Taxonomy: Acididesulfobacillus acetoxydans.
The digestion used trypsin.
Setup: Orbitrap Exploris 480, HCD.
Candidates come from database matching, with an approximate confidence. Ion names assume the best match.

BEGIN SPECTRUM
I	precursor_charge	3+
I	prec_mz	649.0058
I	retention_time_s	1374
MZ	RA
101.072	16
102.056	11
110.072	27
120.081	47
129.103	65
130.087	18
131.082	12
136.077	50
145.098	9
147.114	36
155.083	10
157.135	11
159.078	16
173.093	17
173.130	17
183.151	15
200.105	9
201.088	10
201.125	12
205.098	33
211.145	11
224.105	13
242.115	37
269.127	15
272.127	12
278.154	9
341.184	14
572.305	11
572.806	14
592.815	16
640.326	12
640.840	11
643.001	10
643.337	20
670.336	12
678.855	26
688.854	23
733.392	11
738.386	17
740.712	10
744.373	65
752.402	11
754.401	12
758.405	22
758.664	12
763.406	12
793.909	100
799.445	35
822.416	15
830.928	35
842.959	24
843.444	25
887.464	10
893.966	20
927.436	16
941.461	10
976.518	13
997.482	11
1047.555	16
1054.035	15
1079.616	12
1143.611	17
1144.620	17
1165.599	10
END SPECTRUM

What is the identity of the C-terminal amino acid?
K = lysine.

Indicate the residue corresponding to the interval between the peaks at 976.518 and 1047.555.
The separation is 71.037, consistent with alanine (A) at residue mass 71.037.

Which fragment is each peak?
y1 147.114, y2 278.154, y6 733.392, y8 976.518, y9 1047.555, y10 2+ 592.815, y11 2+ 643.337, y12 2+ 678.855, y13 2+ 744.373, y14 2+ 793.909, y15 2+ 843.444, y16 2+ 893.966, b2 159.078, y1-H2O 129.103, y1-NH3 130.087, y12-NH3 2+ 670.336, b3-H2O 242.115, b4-H2O 341.184, a2 131.082, p-H2O 3+ 643.001, Imm-Q 101.072, Imm-H 110.072

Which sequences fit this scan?
GTTVVMATHAKDIVDQMK
Assignment confidence: very high, 99%
Close rivals: none in contention

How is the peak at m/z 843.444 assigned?
For m/z 843.444, the assignment is y15 2+: the last 15 residues (VVMATHAKDIVDQMK), charge 2+.

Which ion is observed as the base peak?
The ion at m/z 793.909 is y14 2+, corresponding to the last 14 residues (VMATHAKDIVDQMK), charge 2+.

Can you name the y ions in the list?
y1, y2, y6, y8, y9, y10, y11, y12, y13, y14, y15 and y16.